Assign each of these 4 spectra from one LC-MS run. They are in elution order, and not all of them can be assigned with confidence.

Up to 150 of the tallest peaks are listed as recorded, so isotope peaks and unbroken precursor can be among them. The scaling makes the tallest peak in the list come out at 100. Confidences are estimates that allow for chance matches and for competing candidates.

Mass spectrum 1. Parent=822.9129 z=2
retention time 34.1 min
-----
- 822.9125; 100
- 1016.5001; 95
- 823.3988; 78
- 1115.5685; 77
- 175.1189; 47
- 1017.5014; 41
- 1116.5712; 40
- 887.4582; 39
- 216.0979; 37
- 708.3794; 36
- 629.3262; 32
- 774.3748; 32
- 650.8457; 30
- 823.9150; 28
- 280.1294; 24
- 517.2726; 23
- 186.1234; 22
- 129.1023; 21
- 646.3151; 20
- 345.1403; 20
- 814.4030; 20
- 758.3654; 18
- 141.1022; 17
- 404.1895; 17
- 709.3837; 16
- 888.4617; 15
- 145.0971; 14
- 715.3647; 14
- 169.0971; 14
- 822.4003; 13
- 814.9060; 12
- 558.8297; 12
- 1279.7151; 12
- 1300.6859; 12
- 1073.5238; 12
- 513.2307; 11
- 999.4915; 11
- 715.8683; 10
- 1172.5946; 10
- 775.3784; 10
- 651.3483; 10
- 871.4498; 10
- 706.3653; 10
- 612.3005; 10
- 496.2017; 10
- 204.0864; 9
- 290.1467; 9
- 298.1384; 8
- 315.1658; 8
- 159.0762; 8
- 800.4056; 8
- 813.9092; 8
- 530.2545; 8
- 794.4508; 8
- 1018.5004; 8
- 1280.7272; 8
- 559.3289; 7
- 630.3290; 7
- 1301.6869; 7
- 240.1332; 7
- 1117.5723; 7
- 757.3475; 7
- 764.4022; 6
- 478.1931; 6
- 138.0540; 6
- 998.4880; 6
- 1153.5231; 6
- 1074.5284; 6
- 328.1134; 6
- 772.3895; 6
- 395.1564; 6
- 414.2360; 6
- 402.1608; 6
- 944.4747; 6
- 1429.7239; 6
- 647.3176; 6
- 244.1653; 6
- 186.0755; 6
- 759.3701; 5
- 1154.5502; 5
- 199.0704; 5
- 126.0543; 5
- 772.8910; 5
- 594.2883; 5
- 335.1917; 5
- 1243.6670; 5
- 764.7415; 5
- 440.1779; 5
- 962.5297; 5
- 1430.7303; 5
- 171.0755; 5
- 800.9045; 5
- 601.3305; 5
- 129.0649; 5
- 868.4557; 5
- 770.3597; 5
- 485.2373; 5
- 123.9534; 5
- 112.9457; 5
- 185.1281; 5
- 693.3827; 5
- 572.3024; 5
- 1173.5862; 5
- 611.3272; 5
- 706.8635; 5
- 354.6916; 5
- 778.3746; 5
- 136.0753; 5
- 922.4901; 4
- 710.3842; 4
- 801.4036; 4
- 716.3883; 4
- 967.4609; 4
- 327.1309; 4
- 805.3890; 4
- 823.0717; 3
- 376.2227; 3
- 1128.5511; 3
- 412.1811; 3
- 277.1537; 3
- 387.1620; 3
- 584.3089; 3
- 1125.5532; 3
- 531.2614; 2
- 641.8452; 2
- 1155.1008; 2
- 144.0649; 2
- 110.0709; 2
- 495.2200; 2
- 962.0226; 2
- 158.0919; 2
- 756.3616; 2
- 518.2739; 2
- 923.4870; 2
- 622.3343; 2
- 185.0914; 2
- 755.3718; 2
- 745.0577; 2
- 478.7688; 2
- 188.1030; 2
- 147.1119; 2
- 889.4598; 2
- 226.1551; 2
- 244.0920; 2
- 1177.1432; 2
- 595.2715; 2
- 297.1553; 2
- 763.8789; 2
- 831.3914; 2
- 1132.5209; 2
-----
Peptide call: TNEK(cam)VELQELNDR (confidence 0.75)
Peak assignments: 158.0919 y1-NH3, 175.1189 y1, 188.1030 a2, 199.0704 b2-NH3, 216.0979 b2, 244.0920 int. NE, 290.1467 y2, 297.1553 int. EK(cam)-H2O, 315.1658 int. EK(cam), 327.1309 b3-H2O, 328.1134 b3-NH3, 345.1403 b3, 387.1620 y3-NH3, 404.1895 y3, 414.2360 int. EK(cam)V, 485.2373 int. QELN, 513.2307 b4-NH3, 517.2726 y4, 518.2739 y4 iso1, 530.2545 b4, 531.2614 b4 iso1, 601.3305 a5, 612.3005 b5-NH3, 629.3262 b5, 630.3290 b5 iso1, 641.8452 y10-H2O++, 646.3151 y5, 647.3176 y5 iso1, 650.8457 y10++, 651.3483 y10++ iso1, 706.3653 y11-H2O++, 706.8635 y11-H2O++ iso1, 715.3647 y11++, 715.8683 y11++ iso1, 756.3616 y6-H2O, 757.3475 y6-NH3, 758.3654 b6, 759.3701 b6 iso1, 763.8789 y12-NH3++, 772.3895 y12++, 772.8910 y12++ iso1, 774.3748 y6, 775.3784 y6 iso1, 813.9092 prec-H2O++, 814.4030 prec-NH3++, 814.9060 prec-NH3++ iso1, 822.9125 prec++, 871.4498 b7, 887.4582 y7, 888.4617 y7 iso1, 889.4598 y7 iso2, 998.4880 y8-H2O, 1016.5001 y8, 1017.5014 y8 iso1, 1018.5004 y8 iso2, 1115.5685 y9, 1116.5712 y9 iso1, 1117.5723 y9 iso2, 1128.5511 b9, 1300.6859 y10, 1301.6869 y10 iso1, 1429.7239 y11, 1430.7303 y11 iso1

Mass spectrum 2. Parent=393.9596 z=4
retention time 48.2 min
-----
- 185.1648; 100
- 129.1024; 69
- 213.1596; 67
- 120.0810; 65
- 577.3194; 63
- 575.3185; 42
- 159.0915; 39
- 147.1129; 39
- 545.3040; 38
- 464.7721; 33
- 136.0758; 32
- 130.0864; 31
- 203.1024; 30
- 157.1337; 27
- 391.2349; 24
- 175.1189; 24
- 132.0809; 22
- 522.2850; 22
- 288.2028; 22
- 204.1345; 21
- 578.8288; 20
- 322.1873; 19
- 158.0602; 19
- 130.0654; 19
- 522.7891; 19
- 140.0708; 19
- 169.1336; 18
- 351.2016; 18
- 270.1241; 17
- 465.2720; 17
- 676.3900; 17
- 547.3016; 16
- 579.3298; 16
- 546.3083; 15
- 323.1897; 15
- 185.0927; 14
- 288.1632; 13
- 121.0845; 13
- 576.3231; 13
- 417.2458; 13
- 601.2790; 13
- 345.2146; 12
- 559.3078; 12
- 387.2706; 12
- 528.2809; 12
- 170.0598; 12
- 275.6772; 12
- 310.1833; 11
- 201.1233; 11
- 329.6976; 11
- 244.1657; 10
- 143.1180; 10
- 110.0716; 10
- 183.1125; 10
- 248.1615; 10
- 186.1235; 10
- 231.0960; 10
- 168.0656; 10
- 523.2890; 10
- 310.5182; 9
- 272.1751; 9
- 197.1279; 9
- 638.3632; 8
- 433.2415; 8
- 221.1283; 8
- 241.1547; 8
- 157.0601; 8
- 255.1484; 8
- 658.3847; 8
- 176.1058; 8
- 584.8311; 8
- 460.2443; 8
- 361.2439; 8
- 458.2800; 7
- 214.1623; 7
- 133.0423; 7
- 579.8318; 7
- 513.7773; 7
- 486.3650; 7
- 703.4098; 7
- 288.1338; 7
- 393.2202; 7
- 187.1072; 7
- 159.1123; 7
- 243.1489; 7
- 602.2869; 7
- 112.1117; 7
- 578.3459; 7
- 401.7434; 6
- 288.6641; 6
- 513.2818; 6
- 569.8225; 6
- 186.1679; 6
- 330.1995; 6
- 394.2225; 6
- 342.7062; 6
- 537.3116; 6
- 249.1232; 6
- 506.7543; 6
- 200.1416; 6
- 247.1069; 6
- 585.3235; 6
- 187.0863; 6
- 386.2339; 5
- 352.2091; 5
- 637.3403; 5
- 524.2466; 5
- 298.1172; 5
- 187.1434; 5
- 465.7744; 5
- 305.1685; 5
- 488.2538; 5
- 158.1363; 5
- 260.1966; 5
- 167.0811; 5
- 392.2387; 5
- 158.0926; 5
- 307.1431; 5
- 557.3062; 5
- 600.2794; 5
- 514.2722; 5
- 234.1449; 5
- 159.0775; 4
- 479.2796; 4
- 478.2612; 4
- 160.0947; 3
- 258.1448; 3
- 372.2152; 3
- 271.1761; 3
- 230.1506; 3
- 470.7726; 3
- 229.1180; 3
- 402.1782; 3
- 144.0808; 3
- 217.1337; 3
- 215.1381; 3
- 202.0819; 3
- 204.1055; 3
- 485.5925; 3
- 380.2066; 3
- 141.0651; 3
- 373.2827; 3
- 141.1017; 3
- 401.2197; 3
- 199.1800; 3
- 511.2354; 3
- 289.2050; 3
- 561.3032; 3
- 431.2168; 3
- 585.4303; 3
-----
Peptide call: TEWLDGKH(cam)VVFGK (confidence 0.55); or TEWLDGK(cam)HVVFGK (confidence 0.15)
The site of the modification is ambiguous.
Peak assignments for the leading candidate: 110.0716 imm. H, 120.0810 imm. F, 121.0845 imm. F iso1, 129.1024 y1-H2O, 130.0864 y1-NH3, 147.1129 y1, 159.0915 imm. W, 160.0947 imm. W iso1, 176.1058 y3++, 186.1235 y2-H2O, 187.1072 y2-NH3, 203.1024 a2, 204.1055 a2 iso1, 204.1345 y2, 231.0960 b2, 310.1833 y8+++, 310.5182 y8+++ iso1, 351.2016 y3, 372.2152 y6++, 380.2066 int. GKH(cam), 433.2415 y4-NH3, 464.7721 y8++, 465.2720 y8++ iso1, 465.7744 y8++ iso2, 513.2818 y9-H2O++, 513.7773 y9-NH3++, 522.2850 y9++, 522.7891 y9++ iso1, 523.2890 y9++ iso2, 569.8225 y10-H2O++, 578.8288 y10++, 579.3298 y10++ iso1, 579.8318 y10++ iso2

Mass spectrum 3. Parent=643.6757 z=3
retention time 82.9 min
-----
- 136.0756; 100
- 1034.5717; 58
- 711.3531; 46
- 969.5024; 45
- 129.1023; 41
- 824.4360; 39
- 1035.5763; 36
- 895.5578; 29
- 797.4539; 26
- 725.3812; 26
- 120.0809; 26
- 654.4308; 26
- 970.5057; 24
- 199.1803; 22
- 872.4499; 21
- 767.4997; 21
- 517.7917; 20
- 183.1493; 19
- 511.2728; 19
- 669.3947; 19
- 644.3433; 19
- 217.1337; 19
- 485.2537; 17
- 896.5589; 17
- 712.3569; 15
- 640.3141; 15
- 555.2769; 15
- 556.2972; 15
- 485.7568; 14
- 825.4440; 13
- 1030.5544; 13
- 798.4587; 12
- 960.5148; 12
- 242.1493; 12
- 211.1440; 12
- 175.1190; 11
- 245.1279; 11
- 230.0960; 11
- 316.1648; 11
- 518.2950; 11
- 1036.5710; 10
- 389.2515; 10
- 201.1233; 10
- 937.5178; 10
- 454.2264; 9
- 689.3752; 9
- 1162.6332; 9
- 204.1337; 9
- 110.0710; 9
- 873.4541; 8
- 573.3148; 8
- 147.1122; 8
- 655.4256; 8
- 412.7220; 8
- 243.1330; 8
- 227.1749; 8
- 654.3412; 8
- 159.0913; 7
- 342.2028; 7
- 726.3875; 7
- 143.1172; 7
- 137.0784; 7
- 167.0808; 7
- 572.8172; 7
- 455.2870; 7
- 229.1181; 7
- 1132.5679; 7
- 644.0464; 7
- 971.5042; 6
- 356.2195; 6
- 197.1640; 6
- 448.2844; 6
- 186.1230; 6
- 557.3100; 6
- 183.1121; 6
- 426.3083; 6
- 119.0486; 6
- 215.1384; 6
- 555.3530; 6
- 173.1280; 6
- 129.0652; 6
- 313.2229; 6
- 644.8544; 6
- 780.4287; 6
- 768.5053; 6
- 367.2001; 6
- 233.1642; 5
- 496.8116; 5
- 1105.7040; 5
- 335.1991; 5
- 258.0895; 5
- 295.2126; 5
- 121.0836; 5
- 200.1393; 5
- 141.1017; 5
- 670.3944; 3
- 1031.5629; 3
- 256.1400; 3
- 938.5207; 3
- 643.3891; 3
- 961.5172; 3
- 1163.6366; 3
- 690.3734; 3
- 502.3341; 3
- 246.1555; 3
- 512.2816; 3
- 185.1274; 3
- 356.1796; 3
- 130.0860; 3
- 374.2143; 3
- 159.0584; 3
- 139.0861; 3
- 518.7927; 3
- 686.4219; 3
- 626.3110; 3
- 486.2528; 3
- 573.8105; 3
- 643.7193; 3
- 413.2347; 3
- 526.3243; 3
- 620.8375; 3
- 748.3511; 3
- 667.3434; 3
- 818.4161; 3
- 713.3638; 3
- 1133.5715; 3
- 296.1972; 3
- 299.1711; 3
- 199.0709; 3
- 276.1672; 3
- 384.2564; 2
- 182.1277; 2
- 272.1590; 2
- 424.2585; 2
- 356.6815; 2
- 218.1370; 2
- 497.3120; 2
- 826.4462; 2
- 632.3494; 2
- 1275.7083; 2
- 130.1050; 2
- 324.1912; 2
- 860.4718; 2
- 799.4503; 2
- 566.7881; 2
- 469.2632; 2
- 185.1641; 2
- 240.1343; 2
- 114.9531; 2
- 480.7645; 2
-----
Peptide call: KALE(cam)GLQYPFAVTSYGK (confidence 0.75)
Peak assignments: 120.0809 imm. F, 121.0836 imm. F iso1, 129.1023 y1-H2O, 130.0860 y1-NH3, 130.1050 y1-H2O iso1, 136.0756 imm. Y, 137.0784 imm. Y iso1, 147.1122 y1, 182.1277 b2-H2O, 183.1121 b2-NH3, 186.1230 y2-H2O, 200.1393 b2, 204.1337 y2, 272.1590 int. AVT, 295.2126 b3-H2O, 296.1972 b3-NH3, 299.1711 int. GLQ, 313.2229 b3, 316.1648 int. PFA, 335.1991 b6++, 367.2001 y3, 454.2264 y4, 480.7645 b8++, 485.2537 y9++, 485.7568 y9++ iso1, 555.2769 y5, 566.7881 y10++, 654.3412 y6, 669.3947 b6, 670.3944 b6 iso1, 725.3812 y7, 726.3875 y7 iso1, 780.4287 b7-NH3, 797.4539 b7, 798.4587 b7 iso1, 872.4499 y8, 873.4541 y8 iso1, 960.5148 b8, 961.5172 b8 iso1, 969.5024 y9, 970.5057 y9 iso1, 971.5042 y9 iso2, 1132.5679 y10, 1133.5715 y10 iso1

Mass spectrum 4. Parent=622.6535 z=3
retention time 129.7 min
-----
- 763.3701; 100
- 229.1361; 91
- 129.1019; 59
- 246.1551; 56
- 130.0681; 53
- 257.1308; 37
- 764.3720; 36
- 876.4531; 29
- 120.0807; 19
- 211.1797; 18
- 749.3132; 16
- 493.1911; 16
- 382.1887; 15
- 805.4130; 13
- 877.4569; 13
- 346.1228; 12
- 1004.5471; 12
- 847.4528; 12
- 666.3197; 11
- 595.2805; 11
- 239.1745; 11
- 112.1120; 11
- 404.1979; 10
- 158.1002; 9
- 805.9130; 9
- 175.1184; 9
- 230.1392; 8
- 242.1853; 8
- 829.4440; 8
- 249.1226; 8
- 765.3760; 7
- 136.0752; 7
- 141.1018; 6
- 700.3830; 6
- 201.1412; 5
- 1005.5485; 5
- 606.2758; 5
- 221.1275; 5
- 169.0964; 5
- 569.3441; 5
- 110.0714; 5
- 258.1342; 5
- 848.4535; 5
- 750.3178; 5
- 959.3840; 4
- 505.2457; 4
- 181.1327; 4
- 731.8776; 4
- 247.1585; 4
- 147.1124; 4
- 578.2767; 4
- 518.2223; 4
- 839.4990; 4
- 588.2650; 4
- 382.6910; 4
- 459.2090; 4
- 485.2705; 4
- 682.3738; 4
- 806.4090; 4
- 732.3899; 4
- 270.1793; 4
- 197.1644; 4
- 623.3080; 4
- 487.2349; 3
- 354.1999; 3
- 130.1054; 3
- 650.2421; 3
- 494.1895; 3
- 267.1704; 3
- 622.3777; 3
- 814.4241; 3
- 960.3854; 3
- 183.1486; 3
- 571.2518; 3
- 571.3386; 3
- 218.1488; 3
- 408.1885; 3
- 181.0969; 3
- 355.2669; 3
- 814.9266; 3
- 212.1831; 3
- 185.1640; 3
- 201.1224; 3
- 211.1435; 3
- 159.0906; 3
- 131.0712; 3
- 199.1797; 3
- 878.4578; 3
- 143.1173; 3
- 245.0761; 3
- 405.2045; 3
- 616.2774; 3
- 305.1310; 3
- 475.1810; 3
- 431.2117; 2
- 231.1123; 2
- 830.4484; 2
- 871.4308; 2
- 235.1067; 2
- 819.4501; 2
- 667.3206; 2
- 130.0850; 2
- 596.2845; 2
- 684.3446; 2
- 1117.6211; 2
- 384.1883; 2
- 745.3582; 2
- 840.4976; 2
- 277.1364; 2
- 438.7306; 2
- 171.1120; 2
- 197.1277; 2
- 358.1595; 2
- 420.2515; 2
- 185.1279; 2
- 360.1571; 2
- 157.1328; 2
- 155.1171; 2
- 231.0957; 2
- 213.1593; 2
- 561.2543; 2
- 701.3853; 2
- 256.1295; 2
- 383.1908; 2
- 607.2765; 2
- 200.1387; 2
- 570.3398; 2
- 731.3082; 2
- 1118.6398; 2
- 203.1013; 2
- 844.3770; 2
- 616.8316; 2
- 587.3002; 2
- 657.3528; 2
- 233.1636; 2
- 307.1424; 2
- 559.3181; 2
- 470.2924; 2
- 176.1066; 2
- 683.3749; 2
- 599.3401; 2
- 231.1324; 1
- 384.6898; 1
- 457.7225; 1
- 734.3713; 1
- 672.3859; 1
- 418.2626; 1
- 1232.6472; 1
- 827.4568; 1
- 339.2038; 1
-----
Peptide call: (+26)-VMFTEDLKLPASFDAR (confidence 0.90)
Mods: an acetaldehyde adduct on the N-terminus | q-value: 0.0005 | Protein match: Cathepsin B (CTSB, P07858) | Protein positions: 72-87 | Residues the ladder does not order: V1-M2, S12-F13
Peak assignments: 120.0807 imm. F, 141.1018 int. PA-CO, 169.0964 int. PA, 175.1184 y1, 181.0969 y3++, 183.1486 int. LP-CO, 203.1013 int. TE-CO, 211.1435 int. LP, 221.1275 int. FT-CO, 229.1361 a2, 230.1392 a2 iso1, 231.0957 int. TE, 231.1123 int. FT-H2O, 235.1067 int. SF, 242.1853 int. LK, 245.0761 int. ED, 246.1551 y2, 247.1585 y2 iso1, 249.1226 int. FT, 256.1295 int. PAS, 257.1308 b2, 258.1342 b2 iso1, 346.1228 int. TED, 355.2669 int. LKL, 358.1595 int. EDL, 382.1887 y7++, 382.6910 y7++ iso1, 383.1908 y7++ iso2, 404.1979 b3, 405.2045 b3 iso1, 438.7306 y8++, 459.2090 int. TEDL, 470.2924 int. DLKL, 487.2349 b4-H2O, 493.1911 int. FTED, 494.1895 int. FTED iso1, 505.2457 b4, 518.2223 int. PASFD, 559.3181 y10++, 595.2805 y5, 596.2845 y5 iso1, 616.2774 b5-H2O, 616.8316 y11++, 666.3197 y6, 667.3206 y6 iso1, 731.3082 b6-H2O, 731.8776 y13++, 745.3582 y7-H2O, 749.3132 b6, 750.3178 b6 iso1, 763.3701 y7, 764.3720 y7 iso1, 765.3760 y7 iso2, 805.4130 y14++, 805.9130 y14++ iso1, 806.4090 y14++ iso2, 876.4531 y8, 877.4569 y8 iso1, 878.4578 y8 iso2, 1004.5471 y9, 1005.5485 y9 iso1, 1232.6472 y11

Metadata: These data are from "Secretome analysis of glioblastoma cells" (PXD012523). The sample was prepared from Homo sapiens. Recorded for this sample: strain: LN308 glioblastoma cell line; material: conditioned medium (secretome); medium: serum-free DMEM; extract: ethanol-precipitated proteins, tryptic digest. The protein sample was treated with trypsin for digestion. The measurements used Q Exactive as the mass spectrometer and HCD for fragmentation.